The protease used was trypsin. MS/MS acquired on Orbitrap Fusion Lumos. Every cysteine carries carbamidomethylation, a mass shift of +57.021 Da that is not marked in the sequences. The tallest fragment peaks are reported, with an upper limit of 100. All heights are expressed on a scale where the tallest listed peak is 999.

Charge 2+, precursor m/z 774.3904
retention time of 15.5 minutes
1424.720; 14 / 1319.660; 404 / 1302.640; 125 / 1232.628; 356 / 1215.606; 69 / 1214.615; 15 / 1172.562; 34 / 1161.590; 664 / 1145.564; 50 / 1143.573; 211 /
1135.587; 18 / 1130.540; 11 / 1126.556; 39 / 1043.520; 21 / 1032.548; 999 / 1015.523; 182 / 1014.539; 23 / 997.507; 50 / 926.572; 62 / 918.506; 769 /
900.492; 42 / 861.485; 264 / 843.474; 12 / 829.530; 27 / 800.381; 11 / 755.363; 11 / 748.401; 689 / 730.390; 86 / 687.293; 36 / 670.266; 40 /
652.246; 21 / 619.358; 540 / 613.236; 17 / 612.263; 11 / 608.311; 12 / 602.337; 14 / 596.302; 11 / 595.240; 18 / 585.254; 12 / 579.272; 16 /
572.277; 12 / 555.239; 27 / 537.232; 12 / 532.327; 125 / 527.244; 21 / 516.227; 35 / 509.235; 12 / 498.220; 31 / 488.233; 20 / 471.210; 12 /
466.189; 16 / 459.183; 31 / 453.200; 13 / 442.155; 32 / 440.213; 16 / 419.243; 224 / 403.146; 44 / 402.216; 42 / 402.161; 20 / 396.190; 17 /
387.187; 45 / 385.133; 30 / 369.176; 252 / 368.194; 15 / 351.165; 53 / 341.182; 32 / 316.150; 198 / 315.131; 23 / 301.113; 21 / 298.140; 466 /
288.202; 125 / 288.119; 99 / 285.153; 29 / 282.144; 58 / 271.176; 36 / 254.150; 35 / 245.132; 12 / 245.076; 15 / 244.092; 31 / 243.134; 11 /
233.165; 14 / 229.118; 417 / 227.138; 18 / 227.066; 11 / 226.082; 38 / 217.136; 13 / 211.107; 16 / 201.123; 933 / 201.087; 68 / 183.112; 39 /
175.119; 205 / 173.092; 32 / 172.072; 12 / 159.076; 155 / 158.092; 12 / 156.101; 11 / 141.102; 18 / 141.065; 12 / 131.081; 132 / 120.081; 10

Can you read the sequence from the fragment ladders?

The precursor's neutral mass is 1546.766 Da, given m/z 774.3904 and charge 2+.

Starting from water plus a proton (19.018), the y series reads from the C-terminus:
y1 175.119: +156.101 = R
y2 288.202: +113.083 = L/I
y3 419.243: +131.041 = M
y4 532.327: +113.084 = L/I
y5 619.358: +87.031 = S
y6 748.401: +129.043 = E
y7 861.485: +113.084 = L/I
y8 918.506: +57.021 = G
y9 1032.548: +114.042 = N
y10 1161.590: +129.042 = E
y11 1232.628: +71.038 = A
y12 1319.660: +87.032 = S
Last y -> MH+ (whole peptide): 228.11 = a gap that fits D + L/I, or E + V (order open)

The b ions, taken from the N-terminus, build up from a proton (1.007):
b2 229.118: +228.111 = a gap that fits D + L/I, or E + V, or M + P (order open)
b3 316.150: +87.032 = S
b4 387.187: +71.037 = A
b5 516.227: +129.040 = E
b7 687.293: +171.066 = a gap that fits G + N (order open)
b8 800.381: +113.088 = L/I

So far the sequence reads {228.111}SAENGLESLMLR, with masses in place of the unread parts. Read L as L or I.

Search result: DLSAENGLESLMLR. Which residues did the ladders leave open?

DL weighs 228.111, for the gap of 228.111.
Peptide mass: 1546.766 Da (calculated).

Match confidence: firm
Peak labels:
175.119  y1
288.202  y2
419.243  y3
532.327  y4
619.358  y5
748.401  y6
861.485  y7
918.506  y8
1032.548  y9
1161.590  y10
1232.628  y11
1319.660  y12
229.118  b2
316.150  b3
387.187  b4
516.227  b5
687.293  b7
800.381  b8
158.092  y1-NH3
271.176  y2-NH3
402.216  y3-NH3
602.337  y5-NH3
730.390  y6-H2O
843.474  y7-H2O
900.492  y8-H2O
1014.539  y9-H2O
1015.523  y9-NH3
1143.573  y10-H2O
1214.615  y11-H2O
1215.606  y11-NH3
1302.640  y12-NH3
211.107  b2-H2O
298.140  b3-H2O
369.176  b4-H2O
498.220  b5-H2O
612.263  b6-H2O
670.266  b7-NH3
201.123  a2
488.233  a5
131.081  int. SA-CO
141.065  int. SA-H2O
159.076  int. SA
172.072  int. NG
173.092  int. AE-CO
201.087  int. AE
217.136  int. LM-CO
226.082  int. EN-H2O
243.134  int. LE
244.092  int. EN
245.132  int. LM
285.153  int. NGL
288.119  int. SAE
301.113  int. ENG
315.131  int. AEN
402.161  int. SAEN